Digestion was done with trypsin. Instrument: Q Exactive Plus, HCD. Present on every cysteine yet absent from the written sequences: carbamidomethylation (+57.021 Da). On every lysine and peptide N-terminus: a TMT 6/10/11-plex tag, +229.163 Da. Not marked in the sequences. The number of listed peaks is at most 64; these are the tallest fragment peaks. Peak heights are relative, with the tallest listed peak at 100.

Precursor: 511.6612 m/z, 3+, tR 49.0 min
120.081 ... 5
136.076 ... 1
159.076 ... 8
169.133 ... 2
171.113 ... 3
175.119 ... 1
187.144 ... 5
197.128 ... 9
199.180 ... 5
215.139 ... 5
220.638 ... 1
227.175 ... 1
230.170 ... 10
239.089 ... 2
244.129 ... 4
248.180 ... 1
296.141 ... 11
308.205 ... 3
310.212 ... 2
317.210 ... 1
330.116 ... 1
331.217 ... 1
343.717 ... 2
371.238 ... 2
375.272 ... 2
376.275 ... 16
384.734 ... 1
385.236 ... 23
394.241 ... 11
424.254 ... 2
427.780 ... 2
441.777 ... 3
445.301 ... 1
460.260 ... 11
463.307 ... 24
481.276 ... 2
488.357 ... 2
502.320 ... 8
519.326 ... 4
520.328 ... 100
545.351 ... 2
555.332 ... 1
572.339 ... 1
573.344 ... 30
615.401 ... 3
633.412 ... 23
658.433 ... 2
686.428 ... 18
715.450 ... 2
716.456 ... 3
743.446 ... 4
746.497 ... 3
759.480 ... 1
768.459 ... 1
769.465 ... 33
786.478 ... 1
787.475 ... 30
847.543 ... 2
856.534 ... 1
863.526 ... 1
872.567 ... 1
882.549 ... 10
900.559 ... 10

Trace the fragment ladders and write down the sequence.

The 3+ precursor ion, m/z 511.6612, has neutral mass 1531.962 Da.

Stepping through the y ions from the C-terminus, beginning from water plus a proton (19.018):
y1 376.275: +357.257 = K(+229.16)
y2 463.307: +87.032 = S
y3 520.328: +57.021 = G
y4 633.412: +113.084 = L/I
y5 746.497: +113.085 = L/I
y6 847.543: +101.046 = T
What remains between the final y ion and the whole peptide (MH+)? 685.43 = residues not identified by this step

b ions, from the N-terminus, starting at a proton (1.007):
b1 331.217: +330.210 = T with the terminal +229.16
b2 460.260: +129.043 = E
b3 573.344: +113.084 = L/I
b4 686.428: +113.084 = L/I
b5 787.475: +101.047 = T
b6 900.559: +113.084 = L/I

Sequence matched: TEIITLIGSK (theoretical mass 1531.959 Da). The masses do not tell L from I, so that choice is not read from the ladders.

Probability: 99%
Fragment ions: 376.275: y1, 463.307: y2, 520.328: y3, 633.412: y4, 317.210: y4^2+, 746.497: y5, 847.543: y6, 331.217: b1, 460.260: b2, 573.344: b3, 686.428: b4, 787.475: b5, 900.559: b6, 445.301: y2-H2O, 502.320: y3-H2O, 615.401: y4-H2O, 308.205: y4-H2O^2+, 555.332: b3-H2O, 769.465: b5-H2O, 882.549: b6-H2O, 545.351: a3, 658.433: a4, 759.480: a5, 872.567: a6, 171.113: int(IG), 187.144: int(IT-CO), 197.128: int(IT-H2O), 199.180: int(II-CO), 215.139: int(IT), 227.175: int(II), 230.170: tag ion